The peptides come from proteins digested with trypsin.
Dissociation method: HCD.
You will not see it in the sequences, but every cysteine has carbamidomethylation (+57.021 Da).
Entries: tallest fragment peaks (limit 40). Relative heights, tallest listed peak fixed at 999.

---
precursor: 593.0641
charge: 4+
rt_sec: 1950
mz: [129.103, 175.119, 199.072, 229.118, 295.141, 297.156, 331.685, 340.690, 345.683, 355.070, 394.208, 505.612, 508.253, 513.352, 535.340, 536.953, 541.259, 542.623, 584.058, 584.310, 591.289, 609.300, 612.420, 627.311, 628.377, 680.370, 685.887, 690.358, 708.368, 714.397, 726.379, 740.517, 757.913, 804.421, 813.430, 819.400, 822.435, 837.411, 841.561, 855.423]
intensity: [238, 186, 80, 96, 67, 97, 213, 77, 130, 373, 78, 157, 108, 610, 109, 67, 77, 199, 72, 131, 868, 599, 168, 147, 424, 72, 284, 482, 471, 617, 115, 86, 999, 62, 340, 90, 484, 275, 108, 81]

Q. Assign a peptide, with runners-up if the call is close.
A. EGKPGGTVESGN(deam)GEDLTKVPLKR - 99%

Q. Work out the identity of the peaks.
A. 175.12 [y1], 229.12 [VE internal], 297.16 [b3-18], 394.21 [b4-18], 505.61 [y14^3+], 508.25 [b6-18], 513.35 [y4], 535.34 [y9^2+], 541.26 [PGGTVE internal], 609.30 [b7-18], 612.42 [y5], 627.31 [b7], 628.38 [y11^2+], 685.89 [y12^2+], 708.37 [b8-18], 714.40 [y13^2+], 726.38 [b8], 740.52 [y6], 757.91 [y14^2+], 813.43 [y15-18^2+], 822.44 [y15^2+], 837.41 [b9-18], 841.56 [y7], 855.42 [b9]